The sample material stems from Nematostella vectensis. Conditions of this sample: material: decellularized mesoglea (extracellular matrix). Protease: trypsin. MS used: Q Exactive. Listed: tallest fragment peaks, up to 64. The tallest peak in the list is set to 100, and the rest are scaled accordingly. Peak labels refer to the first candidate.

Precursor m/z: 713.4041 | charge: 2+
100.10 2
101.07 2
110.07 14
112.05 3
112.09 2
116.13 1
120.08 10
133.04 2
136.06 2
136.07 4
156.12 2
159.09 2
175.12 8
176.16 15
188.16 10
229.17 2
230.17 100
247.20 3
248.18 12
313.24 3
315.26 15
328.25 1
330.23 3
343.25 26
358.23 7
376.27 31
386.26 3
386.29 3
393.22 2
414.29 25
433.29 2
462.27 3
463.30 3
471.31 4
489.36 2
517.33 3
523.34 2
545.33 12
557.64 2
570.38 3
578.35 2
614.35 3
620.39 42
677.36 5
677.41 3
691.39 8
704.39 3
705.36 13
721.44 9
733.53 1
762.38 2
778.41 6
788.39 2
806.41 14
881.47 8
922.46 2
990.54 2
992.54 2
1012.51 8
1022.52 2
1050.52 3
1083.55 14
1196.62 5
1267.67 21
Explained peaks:
imm F 120.08
imm C(cam) 133.04
whole tag 230.17
a1+ 315.26
b1+ 343.25
y1+ 376.27
a2+ 386.29
b2+ 414.29
a3+ 517.33
y2+ 523.34
b3+ 545.33
y3+ 620.39
a4+ 677.36
prec-H2O++ 704.39
b4+ 705.36
y4+ 721.44
a5+ 778.41
b5-H2O+ 788.39
b5+ 806.41
y5+ 881.47
y6+ 1012.51
b7+ 1050.52
y7+ 1083.55
Proposed peptide: (tmt)-LAMC(cam)TPFK(tmt) (0.99)
Modifications: a TMT 6/10/11-plex tag on the N-terminus, carbamidomethylation on C4 and a TMT 6/10/11-plex tag on K8; Molecular formula: C59[13C]8H110N12[15N]2O15S2; Precursor mass error: +0.8 ppm; Cleavages seen: 7 of 7; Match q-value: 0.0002; Observed mass: 1424.794 Da